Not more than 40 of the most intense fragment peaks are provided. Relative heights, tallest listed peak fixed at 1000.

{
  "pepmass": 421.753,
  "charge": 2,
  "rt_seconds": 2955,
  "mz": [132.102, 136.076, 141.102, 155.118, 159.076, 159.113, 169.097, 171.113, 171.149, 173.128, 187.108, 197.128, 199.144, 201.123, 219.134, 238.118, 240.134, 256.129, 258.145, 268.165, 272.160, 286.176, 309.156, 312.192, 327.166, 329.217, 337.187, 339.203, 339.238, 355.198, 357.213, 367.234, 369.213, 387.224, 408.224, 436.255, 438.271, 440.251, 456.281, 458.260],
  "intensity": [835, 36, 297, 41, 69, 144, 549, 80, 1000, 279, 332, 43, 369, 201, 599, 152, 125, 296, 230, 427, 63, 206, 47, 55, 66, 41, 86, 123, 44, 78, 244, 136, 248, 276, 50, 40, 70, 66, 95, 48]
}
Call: VVSVAPASL
Posterior probability: 99%
Mods: none | Elemental formula: C38H67N9O12 | Matched intensity: 91% | Bonds covered: 6 of 8 | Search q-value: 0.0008 | Measured neutral mass: 841.491 Da | Residues whose order the peaks leave open: P6-A7
Identified fragments: y(1) 132.102; y(2) 219.134; y(4) 387.224; y(5) 458.260; b(2) 199.144; b(3) 286.176; b(5) 456.281; y(2)-H2O 201.123; y(3)-H2O 272.160; y(4)-H2O 369.213; y(5)-H2O 440.251; b(3)-H2O 268.165; b(4)-H2O 367.234; b(5)-H2O 438.271; a(2) 171.149; AP-CO internal 141.102; AS internal 159.076; VS-CO internal 159.113; AP internal 169.097; VA internal 171.113; VS internal 187.108; PAS-H2O internal 238.118; APA internal 240.134; PAS internal 256.129; SVA internal 258.145; APAS internal 327.166; VAPA internal 339.203; SVAP internal 355.198; VSVA internal 357.213

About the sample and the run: Taxonomy: Synechococcus elongatus PCC 7942 = FACHB-805. Sample details: strain: PCC 7942; material: isolated thylakoid membranes; genotype: wild type; medium: BG11; treatment: growth light (40 µmol photons m-2 s-1); time: 14 days. The proteins underwent trypsin digestion. The spectra were recorded on Q Exactive.